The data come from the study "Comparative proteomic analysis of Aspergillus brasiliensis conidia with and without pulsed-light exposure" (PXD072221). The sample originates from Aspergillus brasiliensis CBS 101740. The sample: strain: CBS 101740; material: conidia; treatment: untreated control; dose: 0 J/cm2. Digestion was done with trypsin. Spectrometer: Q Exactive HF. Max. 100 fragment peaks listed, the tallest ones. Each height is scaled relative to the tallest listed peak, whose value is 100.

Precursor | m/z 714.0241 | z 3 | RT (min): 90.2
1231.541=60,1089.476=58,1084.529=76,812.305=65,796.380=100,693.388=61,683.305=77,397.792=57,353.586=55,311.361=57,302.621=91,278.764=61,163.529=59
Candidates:
1. NPDLENLLFDEFFNTAIK (60%)
2. something unlisted (40%)
Peak labels: y6+ 693.39, y9+ +DEF 1084.53, b6+ 683.31, b7+ +L 796.38